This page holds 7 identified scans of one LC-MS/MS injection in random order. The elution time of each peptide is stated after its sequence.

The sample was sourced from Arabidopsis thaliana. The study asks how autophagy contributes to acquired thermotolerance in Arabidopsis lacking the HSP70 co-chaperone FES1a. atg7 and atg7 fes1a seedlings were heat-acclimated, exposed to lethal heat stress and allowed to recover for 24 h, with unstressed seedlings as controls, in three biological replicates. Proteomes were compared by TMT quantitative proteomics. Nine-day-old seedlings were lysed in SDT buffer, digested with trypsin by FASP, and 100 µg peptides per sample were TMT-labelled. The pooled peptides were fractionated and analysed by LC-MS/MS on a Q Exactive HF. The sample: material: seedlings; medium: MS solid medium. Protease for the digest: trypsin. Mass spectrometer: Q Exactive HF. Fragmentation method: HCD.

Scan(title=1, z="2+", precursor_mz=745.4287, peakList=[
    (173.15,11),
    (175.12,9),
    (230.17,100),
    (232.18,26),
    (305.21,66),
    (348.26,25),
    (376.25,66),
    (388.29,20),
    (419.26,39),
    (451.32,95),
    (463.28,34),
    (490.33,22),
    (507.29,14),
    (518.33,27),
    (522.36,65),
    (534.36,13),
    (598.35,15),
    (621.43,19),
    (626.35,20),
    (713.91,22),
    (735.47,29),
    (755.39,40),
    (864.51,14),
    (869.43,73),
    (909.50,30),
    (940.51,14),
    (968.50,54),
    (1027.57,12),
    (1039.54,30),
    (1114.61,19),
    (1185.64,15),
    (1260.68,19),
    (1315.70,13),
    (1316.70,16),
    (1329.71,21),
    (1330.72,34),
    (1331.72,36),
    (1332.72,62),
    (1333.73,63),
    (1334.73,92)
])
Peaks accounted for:
- y1 +K[+304.2071], 451.32
- y2 +A, 522.36
- y3 +V, 621.43
- y4 +N, 735.47
- y5 +E, 864.51
- y6 +Y, 1027.57
- y7 +S, 1114.61
- b1 +[+304.2071]-A, 376.25
- b2 +S, 463.28
- b3 +Y, 626.35
- b4 +E, 755.39
- b5 +N, 869.43
- b6 +V, 968.50
- b7 +A, 1039.54
- a1, 348.26
- a3, 598.35
- a6, 940.51
- intact tag, 305.21
Suggested sequence: [+304.2071]-ASYENVAK[+304.2071] (confident, 99%)
Recorded at 38.2 min

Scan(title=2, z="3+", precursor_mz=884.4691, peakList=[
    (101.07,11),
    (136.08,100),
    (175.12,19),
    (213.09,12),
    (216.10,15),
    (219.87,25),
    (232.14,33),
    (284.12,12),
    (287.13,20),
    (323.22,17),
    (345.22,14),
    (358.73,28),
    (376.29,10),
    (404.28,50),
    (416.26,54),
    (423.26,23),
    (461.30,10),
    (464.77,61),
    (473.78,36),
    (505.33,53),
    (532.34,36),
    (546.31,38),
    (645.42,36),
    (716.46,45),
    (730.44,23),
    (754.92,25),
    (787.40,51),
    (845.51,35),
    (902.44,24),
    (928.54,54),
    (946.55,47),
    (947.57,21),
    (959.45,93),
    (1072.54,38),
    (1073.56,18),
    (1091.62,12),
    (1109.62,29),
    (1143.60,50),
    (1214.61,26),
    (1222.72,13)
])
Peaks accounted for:
- y1 +R, 175.12
- y2 +G, 232.14
- y3 +I, 345.22
- y4 +A, 416.26
- y8, 787.40
- y9 +D, 902.44
- y10 +G, 959.45
- y11 +L, 1072.54
- y13 +AA, 1214.61
- b1 +[+304.2071]-V, 404.28
- b2 +Q, 532.34
- b3 +L, 645.42
- b4 +A, 716.46
- b5 +E, 845.51
- b6 +T, 946.55
- b7 +Y, 1109.62
- b6-H2O, 928.54
- a1, 376.29
- SQ internal, 216.10
- SQA internal, 287.13
- imm(Q), 101.07
- imm(Y), 136.08
Suggested sequence: [+304.2071]-VQLAETYLSQAALGDANADAIGR (confident, 99%)
Recorded at 89.1 min

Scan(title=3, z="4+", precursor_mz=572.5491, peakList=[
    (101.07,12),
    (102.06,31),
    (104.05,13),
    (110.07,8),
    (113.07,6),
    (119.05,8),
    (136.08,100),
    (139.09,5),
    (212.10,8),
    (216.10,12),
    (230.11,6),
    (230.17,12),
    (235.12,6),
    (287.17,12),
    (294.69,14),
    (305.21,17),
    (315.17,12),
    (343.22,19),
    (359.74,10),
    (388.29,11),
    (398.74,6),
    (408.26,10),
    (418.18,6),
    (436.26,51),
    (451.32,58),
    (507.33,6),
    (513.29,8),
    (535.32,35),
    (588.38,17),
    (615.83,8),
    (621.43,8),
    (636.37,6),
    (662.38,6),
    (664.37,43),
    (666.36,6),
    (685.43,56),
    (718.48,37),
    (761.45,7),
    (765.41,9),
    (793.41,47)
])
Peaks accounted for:
- y1 +K[+304.2071], 451.32
- y2 +H, 588.38
- y2(2+), 294.69
- y3 +P, 685.43
- y3(2+), 343.22
- y8(2+), 615.83
- y9(2+) +T, 666.36
- b1 +[+304.2071]-M, 436.26
- b2 +V, 535.32
- b3 +E, 664.37
- b4 +E, 793.41
- y4-NH3(2+), 398.74
- y6-NH3(2+), 513.29
- a1, 408.26
- a2, 507.33
- a3, 636.37
- a4, 765.41
- QT-H2O internal, 212.10
- QT internal, 230.11
- PH internal, 235.12
- TGMQ internal, 418.18
- imm(Q), 101.07
- imm(E), 102.06
- imm(M), 104.05
- imm(H), 110.07
- imm(Y), 136.08
- intact tag, 305.21
Suggested sequence: [+304.2071]-MVEEYTGMQTQPHK[+304.2071] (confident, 99%)
Recorded at 50.7 min

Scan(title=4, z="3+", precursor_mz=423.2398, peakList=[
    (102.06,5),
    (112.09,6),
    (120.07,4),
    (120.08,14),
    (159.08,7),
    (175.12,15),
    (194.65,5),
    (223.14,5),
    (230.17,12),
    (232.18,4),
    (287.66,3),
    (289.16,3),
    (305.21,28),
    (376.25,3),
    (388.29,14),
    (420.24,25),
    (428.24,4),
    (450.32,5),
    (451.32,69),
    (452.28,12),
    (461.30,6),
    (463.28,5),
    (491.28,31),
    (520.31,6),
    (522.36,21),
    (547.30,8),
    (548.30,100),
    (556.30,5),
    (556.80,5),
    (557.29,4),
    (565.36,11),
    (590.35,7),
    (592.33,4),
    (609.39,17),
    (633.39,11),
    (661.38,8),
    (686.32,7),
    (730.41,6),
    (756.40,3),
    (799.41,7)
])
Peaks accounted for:
- y1 +R, 175.12
- y3(2+) +NR, 223.14
- y4(2+) +E, 287.66
- b1 +[+304.2071]-F, 452.28
- b2 +L, 565.36
- b6(2+), 547.30
- y3-NH3, 428.24
- y4-H2O, 556.30
- y4-NH3, 557.29
- y5-NH3, 686.32
- y6-NH3, 799.41
- imm(E), 102.06
- imm(R-NH3), 112.09
- imm(F), 120.08
- intact tag, 305.21
Suggested sequence: [+304.2071]-FLEENRR (confident, 99%)
Recorded at 32.3 min

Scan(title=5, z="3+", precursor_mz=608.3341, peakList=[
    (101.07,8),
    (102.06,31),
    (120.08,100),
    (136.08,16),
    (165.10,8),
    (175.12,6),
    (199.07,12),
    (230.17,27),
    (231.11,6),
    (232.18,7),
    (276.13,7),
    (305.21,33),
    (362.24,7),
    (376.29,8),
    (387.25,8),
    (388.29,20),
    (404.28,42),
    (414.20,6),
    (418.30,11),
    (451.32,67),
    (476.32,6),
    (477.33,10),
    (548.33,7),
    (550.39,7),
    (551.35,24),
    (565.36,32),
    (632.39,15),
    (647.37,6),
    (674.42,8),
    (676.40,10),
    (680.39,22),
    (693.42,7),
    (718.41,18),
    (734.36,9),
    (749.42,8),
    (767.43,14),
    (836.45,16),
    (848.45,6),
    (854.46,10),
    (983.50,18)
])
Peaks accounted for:
- y1 +K[+304.2071], 451.32
- y2 +N, 565.36
- y3 +Q, 693.42
- b1 +[+304.2071]-V, 404.28
- b2 +F, 551.35
- b3 +E, 680.39
- b4 +S, 767.43
- b5 +S, 854.46
- b6 +E, 983.50
- y2-NH3, 548.33
- y3-NH3, 676.40
- b4-H2O, 749.42
- b5-H2O, 836.45
- a1, 376.29
- FQ internal, 276.13
- imm(Q), 101.07
- imm(E), 102.06
- imm(F), 120.08
- intact tag, 305.21
Suggested sequence: [+304.2071]-VFESSEFQNK[+304.2071] (confident, 99%)
Recorded at 60.9 min

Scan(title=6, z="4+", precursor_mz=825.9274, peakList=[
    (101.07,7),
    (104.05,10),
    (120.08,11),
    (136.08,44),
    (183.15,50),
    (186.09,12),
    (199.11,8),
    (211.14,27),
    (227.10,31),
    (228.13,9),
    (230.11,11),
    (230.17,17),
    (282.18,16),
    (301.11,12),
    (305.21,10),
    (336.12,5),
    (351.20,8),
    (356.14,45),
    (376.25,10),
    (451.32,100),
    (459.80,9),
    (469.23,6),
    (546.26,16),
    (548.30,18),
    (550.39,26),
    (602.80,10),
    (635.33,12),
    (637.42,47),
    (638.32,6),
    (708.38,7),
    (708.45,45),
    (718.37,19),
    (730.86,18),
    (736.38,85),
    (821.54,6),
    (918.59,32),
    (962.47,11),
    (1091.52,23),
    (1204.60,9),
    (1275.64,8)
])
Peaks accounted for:
- y1 +K[+304.2071], 451.32
- y2 +V, 550.39
- y3 +S, 637.42
- y4 +A, 708.45
- y5 +I, 821.54
- y6 +P, 918.59
- y6(2+), 459.80
- b1 +[+304.2071]-A, 376.25
- b3 +GD, 548.30
- b4 +S, 635.33
- b5 +T, 736.38
- b7 +PE, 962.47
- b8 +E, 1091.52
- b9 +L, 1204.60
- b10 +A, 1275.64
- b5-H2O, 718.37
- a5, 708.38
- PI-CO internal, 183.15
- AN internal, 186.09
- TP internal, 199.11
- PI internal, 211.14
- PE internal, 227.10
- QV internal, 228.13
- TQ internal, 230.11
- PIA internal, 282.18
- QGD internal, 301.11
- GDY internal, 336.12
- PEE internal, 356.14
- PEEL internal, 469.23
- imm(Q), 101.07
- imm(M), 104.05
- imm(Y), 136.08
- intact tag, 305.21
Suggested sequence: [+304.2071]-AGDSTPEELANATQVQGDYMPIASVK[+304.2071] (confident, 99%)
Recorded at 74.7 min

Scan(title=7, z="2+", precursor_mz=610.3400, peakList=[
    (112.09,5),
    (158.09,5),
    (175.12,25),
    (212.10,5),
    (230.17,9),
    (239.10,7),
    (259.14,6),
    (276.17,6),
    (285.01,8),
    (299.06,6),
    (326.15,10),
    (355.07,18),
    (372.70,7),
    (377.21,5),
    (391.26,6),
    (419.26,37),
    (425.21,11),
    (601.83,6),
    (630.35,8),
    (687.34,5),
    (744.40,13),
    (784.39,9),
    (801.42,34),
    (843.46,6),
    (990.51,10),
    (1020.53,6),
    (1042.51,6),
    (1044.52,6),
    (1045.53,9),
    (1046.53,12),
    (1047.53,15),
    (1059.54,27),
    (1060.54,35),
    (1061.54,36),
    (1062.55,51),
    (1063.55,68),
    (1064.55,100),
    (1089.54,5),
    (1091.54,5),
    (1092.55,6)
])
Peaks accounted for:
- y1 +R, 175.12
- y2 +T, 276.17
- y3 +T, 377.21
- y7, 801.42
- b1 +[+304.2071]-N, 419.26
- b3 +PN, 630.35
- b4 +N, 744.40
- b5 +V, 843.46
- y1-NH3, 158.09
- y2-NH3, 259.14
- y6-NH3, 687.34
- y7-NH3, 784.39
- a1, 391.26
- prec-NH3(2+), 601.83
- PNN internal, 326.15
- PNNV internal, 425.21
- imm(R-NH3), 112.09
Suggested sequence: [+304.2071]-NPNNVTTR (confident, 99%)
Recorded at 16.1 min